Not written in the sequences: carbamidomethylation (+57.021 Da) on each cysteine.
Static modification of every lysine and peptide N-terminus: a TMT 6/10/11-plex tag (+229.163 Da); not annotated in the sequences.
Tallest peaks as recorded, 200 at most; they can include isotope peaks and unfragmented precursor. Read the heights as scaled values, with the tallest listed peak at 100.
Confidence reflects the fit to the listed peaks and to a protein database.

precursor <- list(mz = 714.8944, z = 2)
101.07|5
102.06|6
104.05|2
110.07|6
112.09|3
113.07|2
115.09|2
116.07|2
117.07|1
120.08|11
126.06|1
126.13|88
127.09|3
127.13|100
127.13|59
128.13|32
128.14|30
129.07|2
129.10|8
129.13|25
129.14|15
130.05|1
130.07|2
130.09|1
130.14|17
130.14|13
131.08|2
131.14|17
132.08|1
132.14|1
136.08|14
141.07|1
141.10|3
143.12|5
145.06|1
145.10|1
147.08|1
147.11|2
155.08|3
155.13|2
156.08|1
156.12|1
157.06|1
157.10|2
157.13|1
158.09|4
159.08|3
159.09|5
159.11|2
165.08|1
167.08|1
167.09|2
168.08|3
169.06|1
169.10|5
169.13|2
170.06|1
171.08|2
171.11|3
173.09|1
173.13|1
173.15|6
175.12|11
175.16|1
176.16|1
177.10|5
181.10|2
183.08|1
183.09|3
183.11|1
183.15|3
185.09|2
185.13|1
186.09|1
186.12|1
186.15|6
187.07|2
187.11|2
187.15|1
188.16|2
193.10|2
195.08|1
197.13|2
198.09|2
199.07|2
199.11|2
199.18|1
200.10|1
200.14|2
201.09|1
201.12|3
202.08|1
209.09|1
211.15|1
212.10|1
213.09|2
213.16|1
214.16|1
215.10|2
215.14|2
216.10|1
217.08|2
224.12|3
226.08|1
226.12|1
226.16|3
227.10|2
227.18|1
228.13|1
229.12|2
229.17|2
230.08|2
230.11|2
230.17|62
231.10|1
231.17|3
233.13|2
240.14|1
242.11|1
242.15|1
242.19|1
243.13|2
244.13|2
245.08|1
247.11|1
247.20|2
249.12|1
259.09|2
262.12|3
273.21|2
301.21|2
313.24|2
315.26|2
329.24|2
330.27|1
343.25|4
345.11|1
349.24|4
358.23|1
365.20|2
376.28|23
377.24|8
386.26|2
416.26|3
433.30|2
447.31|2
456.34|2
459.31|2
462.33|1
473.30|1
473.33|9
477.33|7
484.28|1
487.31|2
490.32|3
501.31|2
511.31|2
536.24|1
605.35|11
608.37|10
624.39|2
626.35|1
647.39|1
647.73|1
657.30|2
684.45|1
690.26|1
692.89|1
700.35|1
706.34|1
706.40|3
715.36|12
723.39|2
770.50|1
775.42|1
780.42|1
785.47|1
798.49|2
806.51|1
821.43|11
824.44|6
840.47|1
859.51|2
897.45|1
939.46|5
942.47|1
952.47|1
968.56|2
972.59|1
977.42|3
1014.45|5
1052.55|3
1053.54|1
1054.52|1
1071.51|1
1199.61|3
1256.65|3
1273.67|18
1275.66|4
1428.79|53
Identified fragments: 104.05 M immonium, 120.08 F immonium, 126.13 tag reporter, 127.13 tag reporter, 127.13 tag reporter, 128.13 tag reporter, 128.14 tag reporter, 129.13 tag reporter, 129.14 tag reporter, 130.14 tag reporter, 130.14 tag reporter, 131.14 tag reporter, 132.14 tag reporter isotope, 230.17 cleaved tag, 231.17 cleaved tag isotope, 349.24 a1, 376.28 y1, 377.24 b1, 459.31 y2-H2O, 462.33 a2, 477.33 y2, 490.32 b2, 605.35 b3, 608.37 y3, 706.40 b4, 723.39 y4, 821.43 b5, 824.44 y5, 939.46 y6, 952.47 b6, 1052.55 y7, 1428.79 precursor
Call: FIDTDMTK, 99%
Mods: only the fixed ones | Molecular formula: C58[13C]8H107N11[15N]2O19S | Theoretical neutral mass: 1427.7736 Da | Mass error: +0.5 ppm | Protein match: 3-oxoacyl-[acyl-carrier-protein] reductase (fabG, Q0K8M1) | Residues: 188-195 | Taxon: Cupriavidus necator

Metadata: The sample was sourced from Cupriavidus necator H16. Sample conditions: strain: H16; material: cells. Digested with trypsin. Mass spectrometer: Q Exactive. Note that fragments of known charge are reported as if singly charged.